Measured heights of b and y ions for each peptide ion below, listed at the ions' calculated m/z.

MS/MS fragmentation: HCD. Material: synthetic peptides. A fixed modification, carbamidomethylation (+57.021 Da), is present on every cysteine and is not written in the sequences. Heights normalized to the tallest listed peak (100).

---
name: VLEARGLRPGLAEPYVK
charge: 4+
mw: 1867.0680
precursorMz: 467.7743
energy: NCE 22
mz: [147.113,213.160,246.181,253.652,353.692,411.919,454.933,487.271,506.297,509.632,552.646,569.341,581.856,590.340,617.375,681.896,811.954]
intensity: [4,8,1,1,1,54,2,1,5,8,97,2,1,100,43,2,2]
ion: ["y1","b2","y2","y4++","y6++","b12+++","b13+++","y9++","y4","y14+++","y15+++","b5","b11++","y16+++","b12++","b13++","b15++"]

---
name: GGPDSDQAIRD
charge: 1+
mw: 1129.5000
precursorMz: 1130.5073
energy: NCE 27
mz: [290.146,474.267,602.326,728.285,804.385,841.369,997.470,1016.464]
intensity: [4,9,98,6,100,5,36,6]
ion: ["y2","y4","y5","b8","y7","b9","b10","y9"]

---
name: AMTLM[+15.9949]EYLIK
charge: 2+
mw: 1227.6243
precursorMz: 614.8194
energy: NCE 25
mz: [147.113,203.085,260.197,304.133,373.281,406.715,417.217,463.257,513.781,536.344,564.252,579.301,665.387,693.295,812.422,856.358,925.506,969.442,1026.554,1082.526,1157.594]
intensity: [32,54,18,30,11,3,3,13,71,12,3,20,19,3,67,3,40,5,100,5,2]
ion: ["y1","b2","y2","b3","y3","y6++","b4","y7++","y8++","y4","b5","y9++","y5","b6","y6","b7","y7","b8","y8","b9","y9"]

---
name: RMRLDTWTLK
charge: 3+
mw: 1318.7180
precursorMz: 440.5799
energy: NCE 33
mz: [147.113,222.629,260.197,279.171,336.684,361.245,387.208,480.248,530.771,547.324,582.316,587.313,648.372,672.361,763.398,773.409,959.488,1060.536]
intensity: [62,8,19,2,100,7,29,56,97,3,2,19,6,3,2,2,3,2]
ion: ["y1","b3++","y2","b4++","b5++","y3","b6++","b7++","b8++","y4","y9++","b9++","y5","b5","y6","b6","b7","b8"]

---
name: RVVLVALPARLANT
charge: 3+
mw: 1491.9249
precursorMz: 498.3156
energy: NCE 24
mz: [120.066,234.108,234.668,284.202,305.146,319.721,355.245,371.714,376.263,418.230,424.789,428.256,463.775,468.329,538.359,567.398,574.331,594.901,630.419,638.435,645.368,687.441,742.421,751.519,855.505,926.542]
intensity: [5,3,1,6,1,25,1,73,4,1,1,6,1,9,2,23,1,2,11,100,4,10,97,30,2,2]
ion: ["y1","y2","b4++","b5++","y3","b6++","b3","y7++","b7++","y4","b8++","y8++","y9++","b4","b10++","b5","y5","b11++","b12++","b6","y6","b13++","y7","b7","y8","y9"]

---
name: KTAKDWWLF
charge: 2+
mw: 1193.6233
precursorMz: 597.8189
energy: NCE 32
mz: [166.086,230.150,279.170,301.187,429.282,458.737,465.250,515.279,544.309,730.388,894.451,916.468,965.488,1029.552,1066.536]
intensity: [63,9,69,9,18,32,4,32,14,31,6,100,18,35,21]
ion: ["y1","b2","y2","b3","b4","b7++","y3","b8++","b5","b6","y6","b7","y7","b8","y8"]

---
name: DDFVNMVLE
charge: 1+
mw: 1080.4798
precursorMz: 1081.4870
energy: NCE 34
mz: [148.060,231.061,261.145,360.213,378.130,477.198,491.253,591.241,605.296,722.281,821.350,934.434]
intensity: [2,14,13,3,100,45,1,34,1,62,6,1]
ion: ["y1","b2","y2","y3","b3","b4","y4","b5","y5","b6","b7","b8"]

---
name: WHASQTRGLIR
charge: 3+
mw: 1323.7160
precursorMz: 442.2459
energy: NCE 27
mz: [175.119,288.203,324.146,358.232,395.183,401.287,422.262,434.215,458.309,465.778,482.215,501.296,519.267,569.826,575.809]
intensity: [4,1,20,1,2,1,1,1,2,12,1,100,1,38,1]
ion: ["y1","y2","b2","y6++","b3","y3","y7++","b7++","y4","y8++","b4","y9++","b9++","y10++","b10++"]

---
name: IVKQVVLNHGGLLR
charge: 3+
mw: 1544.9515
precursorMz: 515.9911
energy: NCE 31
mz: [175.119,213.160,288.203,326.698,341.255,383.720,401.287,440.262,458.309,469.313,489.796,515.330,539.330,568.382,603.359,652.389,667.407,716.941,766.432,879.516,978.584,1077.653]
intensity: [30,15,5,15,10,8,2,11,5,6,14,100,25,5,29,11,64,12,12,11,10,5]
ion: ["y1","b2","y2","y6++","b3","y7++","y3","y8++","y4","b4","y9++","y5","y10++","b5","y11++","y6","y12++","y13++","y7","y8","y9","y10"]